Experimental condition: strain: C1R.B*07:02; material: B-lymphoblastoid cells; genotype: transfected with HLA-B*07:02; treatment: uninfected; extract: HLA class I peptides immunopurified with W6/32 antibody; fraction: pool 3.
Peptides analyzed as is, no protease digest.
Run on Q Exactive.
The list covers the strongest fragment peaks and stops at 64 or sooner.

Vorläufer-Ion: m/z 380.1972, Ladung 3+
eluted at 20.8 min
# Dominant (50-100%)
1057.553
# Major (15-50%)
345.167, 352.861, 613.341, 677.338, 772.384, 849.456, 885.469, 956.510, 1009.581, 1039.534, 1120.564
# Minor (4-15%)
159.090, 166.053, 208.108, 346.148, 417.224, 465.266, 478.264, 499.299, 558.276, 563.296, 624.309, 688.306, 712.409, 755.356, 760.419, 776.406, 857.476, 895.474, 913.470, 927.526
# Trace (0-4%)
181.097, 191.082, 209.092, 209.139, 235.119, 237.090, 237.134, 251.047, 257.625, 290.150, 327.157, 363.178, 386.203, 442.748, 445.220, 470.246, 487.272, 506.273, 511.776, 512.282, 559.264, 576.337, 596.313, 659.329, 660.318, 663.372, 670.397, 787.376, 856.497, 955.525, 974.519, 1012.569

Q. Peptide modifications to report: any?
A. Yes, it carries oxidation on M10.

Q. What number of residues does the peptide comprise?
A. Residue count: 10.

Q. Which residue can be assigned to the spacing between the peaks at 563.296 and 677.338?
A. Measured gap 114.042 versus residue mass 114.043: a match to asparagine (N).

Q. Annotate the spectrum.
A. b3-H2O (345.167); y6-CH4SO (613.341); b7-NH3 (772.384); b9-NH3 (956.510); y6 (677.338); b8-NH3 (885.469); y5 (563.296); y7-CH4SO (712.409); b3-NH3 (346.148); y5-CH4SO (499.299); y1 (166.053); b2-H2O (208.108); b9-H2O^2 (478.264); y7 (776.406); y8 (913.470); b5-H2O (558.276); b4-NH3 (445.220); b7-H2O^2 (386.203); b2-NH3 (209.092); b9-H2O (955.525); b9^2 (487.272); y2 (237.090); y4 (506.273); y6-NH3 (660.318); b8-H2O^2 (442.748); b3 (363.178); b5-NH3 (559.264)

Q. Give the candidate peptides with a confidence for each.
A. QPHVNGRLAM(+15.99)
Probability correct: 99%

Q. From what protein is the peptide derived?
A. Protein phosphatase Mn(2+)-dependent 1K (PPM1K, Q8N3J5), residues 251 to 260.

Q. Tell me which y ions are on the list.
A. y1, y2, y4, y5, y6, y7 and y8.

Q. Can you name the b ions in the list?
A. b3 and b9.

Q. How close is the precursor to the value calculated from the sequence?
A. The m/z should be 380.1977 in theory, so the error is -1.4 ppm.